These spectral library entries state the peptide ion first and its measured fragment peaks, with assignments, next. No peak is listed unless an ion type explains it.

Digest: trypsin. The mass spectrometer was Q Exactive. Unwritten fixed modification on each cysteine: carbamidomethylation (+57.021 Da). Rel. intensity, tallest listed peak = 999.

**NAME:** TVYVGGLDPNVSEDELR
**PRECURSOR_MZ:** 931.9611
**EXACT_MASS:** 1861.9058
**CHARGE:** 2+
#Mass	RA	Annotation
136.076	426	Imm-Y
173.128	295	a2
175.119	62	y1
201.123	495	b2
229.119	49	internal LD
235.144	223	internal VY-CO
263.139	59	internal VY
288.203	66	y2
364.187	363	b3
417.246	122	y3
529.760	47	y9^2
748.346	202	y6
1058.515	999	y9
1173.527	179	y10
1343.646	77	y12
1400.661	407	y13
//
Est. probability: 99%

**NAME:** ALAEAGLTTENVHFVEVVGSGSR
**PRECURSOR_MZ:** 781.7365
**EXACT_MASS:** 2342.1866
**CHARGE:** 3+
#Mass	RA	Annotation
102.055	62	Imm-E
110.072	91	Imm-H
157.134	923	a2
173.092	152	internal AE-CO
185.128	999	b2
201.087	527	internal AE
256.165	332	b3
272.125	324	internal AEA
357.213	67	a4
385.210	181	b4
463.226	274	y5
562.295	210	y6
587.305	218	y11^2
661.362	181	y7
790.407	262	y8
808.900	67	y15^2
859.429	480	y16^2
889.475	374	y9
915.967	68	y17^2
935.962	82	y18-NH3^2
944.492	310	y18^2
980.001	274	y19^2
980.500	541	y19^2 M+1
1036.542	659	y10
1044.522	81	y20^2
1071.526	72	b11
1080.036	200	y21^2
1173.602	706	y11
1386.716	71	y13
1387.722	86	y13 M+1
1616.782	66	y15
//
Est. probability: 99%

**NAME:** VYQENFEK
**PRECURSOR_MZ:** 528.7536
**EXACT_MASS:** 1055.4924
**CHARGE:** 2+
#Mass	RA	Annotation
101.071	99	Imm-Q
120.081	95	Imm-F
129.102	307	y1-H2O
136.076	999	Imm-Y
147.113	109	y1
235.144	508	a2
258.145	105	y2-H2O
263.139	113	b2
276.156	85	y2
292.130	48	internal YQ
423.220	104	y3
537.267	132	y4
666.310	192	y5
776.354	123	y6-H2O
777.347	341	y6-NH3
794.367	274	y6
957.433	217	y7
//
Est. probability: 99%